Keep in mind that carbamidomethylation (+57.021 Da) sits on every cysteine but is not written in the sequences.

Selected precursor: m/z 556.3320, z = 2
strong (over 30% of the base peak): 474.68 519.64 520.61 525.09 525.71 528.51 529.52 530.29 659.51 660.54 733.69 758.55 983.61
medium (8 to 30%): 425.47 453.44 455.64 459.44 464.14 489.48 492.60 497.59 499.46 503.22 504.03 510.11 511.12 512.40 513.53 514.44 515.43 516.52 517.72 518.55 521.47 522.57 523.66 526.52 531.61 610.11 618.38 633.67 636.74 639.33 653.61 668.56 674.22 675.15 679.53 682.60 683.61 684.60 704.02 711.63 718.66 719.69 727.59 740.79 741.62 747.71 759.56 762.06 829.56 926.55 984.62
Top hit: KGPAVLSNLGR
Estimated confidence: fairly confident
Could also be: none
Share of listed intensity explained: 23%
Bond coverage: 6 of 10
Protein: Cytochrome b-c1 complex subunit 7 (UQCR-14, Q9VXI6)
Ions assigned:
y4	459.44
y6	659.51
y7	758.55
y8	829.56
y9	926.55
y10	983.61
b5	453.44
b7	653.61
y6 isotope	660.54
y7 isotope	759.56
y10 isotope	984.62

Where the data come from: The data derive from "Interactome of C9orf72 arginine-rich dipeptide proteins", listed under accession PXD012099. The sample under study is from Drosophila melanogaster. enzyme=trypsin. Fragmentation was carried out by CID, with LTQ Orbitrap Velos as the instrument. Fragment m/z values are accurate only to about 0.5.